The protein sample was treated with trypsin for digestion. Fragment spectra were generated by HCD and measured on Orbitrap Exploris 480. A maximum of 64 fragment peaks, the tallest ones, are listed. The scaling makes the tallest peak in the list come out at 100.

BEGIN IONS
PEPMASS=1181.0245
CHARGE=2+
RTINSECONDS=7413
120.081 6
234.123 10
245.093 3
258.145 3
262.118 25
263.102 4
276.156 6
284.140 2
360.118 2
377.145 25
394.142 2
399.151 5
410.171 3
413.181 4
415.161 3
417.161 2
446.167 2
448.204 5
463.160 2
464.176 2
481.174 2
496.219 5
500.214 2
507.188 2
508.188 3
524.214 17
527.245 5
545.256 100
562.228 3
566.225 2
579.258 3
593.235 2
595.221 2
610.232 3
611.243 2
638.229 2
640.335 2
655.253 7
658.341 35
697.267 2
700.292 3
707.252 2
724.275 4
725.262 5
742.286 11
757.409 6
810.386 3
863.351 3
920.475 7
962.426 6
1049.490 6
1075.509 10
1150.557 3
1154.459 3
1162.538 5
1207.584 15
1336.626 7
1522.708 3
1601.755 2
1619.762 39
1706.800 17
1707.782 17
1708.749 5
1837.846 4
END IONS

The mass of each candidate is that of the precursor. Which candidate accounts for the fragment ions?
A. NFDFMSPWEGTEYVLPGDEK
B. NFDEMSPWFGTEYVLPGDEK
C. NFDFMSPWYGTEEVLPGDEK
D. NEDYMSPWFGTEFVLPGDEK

A = NFDFMSPWEGTEYVLPGDEK. For the b and y ions, the match counts are 20 for A, 12 for B, 16 for C and 5 for D.

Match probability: 99%
Peak annotations: 276.156 = y2, 448.204 = y4, 545.256 = y5, 658.341 = y6, 757.409 = y7, 920.475 = y8, 1150.557 = y10, 1207.584 = y11, 1336.626 = y12, 1522.708 = y13, 1619.762 = y14, 810.386 = y14^2+, 1706.800 = y15, 1837.846 = y16, 262.118 = b2, 377.145 = b3, 524.214 = b4, 655.253 = b5, 742.286 = b6, 1154.459 = b9, 258.145 = y2-H2O, 527.245 = y5-H2O, 640.335 = y6-H2O, 1601.755 = y14-H2O, 245.093 = b2-NH3, 360.118 = b3-NH3, 507.188 = b4-NH3, 638.229 = b5-NH3, 724.275 = b6-H2O, 725.262 = b6-NH3, 234.123 = a2, 496.219 = a4, 263.102 = internal-FD, 284.140 = internal-PW, 394.142 = internal-DFM, 399.151 = internal-PGDE, 410.171 = internal-FDF, 413.181 = internal-PWE, 417.161 = internal-EGTE, 481.174 = internal-DFMS, 500.214 = internal-SPWE, 700.292 = internal-PWEGTE, 120.081 = imm(F)